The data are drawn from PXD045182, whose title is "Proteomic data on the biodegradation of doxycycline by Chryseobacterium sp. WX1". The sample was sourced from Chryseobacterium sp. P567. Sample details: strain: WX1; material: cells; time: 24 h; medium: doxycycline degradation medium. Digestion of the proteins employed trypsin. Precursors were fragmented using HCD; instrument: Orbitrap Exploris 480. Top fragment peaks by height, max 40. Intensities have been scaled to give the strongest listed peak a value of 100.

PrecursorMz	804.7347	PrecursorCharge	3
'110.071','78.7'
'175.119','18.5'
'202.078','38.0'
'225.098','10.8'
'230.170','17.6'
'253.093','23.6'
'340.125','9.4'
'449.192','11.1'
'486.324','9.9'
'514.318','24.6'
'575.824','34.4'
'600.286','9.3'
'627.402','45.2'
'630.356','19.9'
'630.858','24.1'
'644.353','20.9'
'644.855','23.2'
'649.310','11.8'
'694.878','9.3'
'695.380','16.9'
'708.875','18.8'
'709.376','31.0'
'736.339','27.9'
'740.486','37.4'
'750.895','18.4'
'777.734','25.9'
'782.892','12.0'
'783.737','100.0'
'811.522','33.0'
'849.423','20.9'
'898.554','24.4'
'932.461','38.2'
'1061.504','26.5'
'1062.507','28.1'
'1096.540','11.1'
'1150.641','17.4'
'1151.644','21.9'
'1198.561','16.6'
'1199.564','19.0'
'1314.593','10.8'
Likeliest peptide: [TMT6plex]-GNLLLASHDHEM[Oxidation]LSTVC[Carbamidomethyl]NR
Chance of being right: 60%
Lower-ranked matches: [TMT6plex]-GNILLASHDHEM[Oxidation]LSTVC[Carbamidomethyl]NR, probability 40%
I/L variants: identical fragment masses.
Interpreted peaks for the first candidate: H immonium (110.071); y1 (175.119); y3 2+ (225.098); cleaved tag (230.170); int. HD (253.093); int. SHD (340.125); y3 (449.192); a3 (486.324); b3 (514.318); b9 2+ (575.824); b4 (627.402); b10 2+ (644.353); b10 2+ iso1 (644.855); y5 (649.310); b11 2+ (708.875); b11 2+ iso1 (709.376); y6 (736.339); b5 (740.486); b6 (811.522); y7 (849.423); b7 (898.554); y8-CH4SO (932.461); y9-CH4SO (1061.504); y9-CH4SO iso1 (1062.507); b9 (1150.641); b9 iso1 (1151.644); y10-CH4SO (1198.561); y10-CH4SO iso1 (1199.564)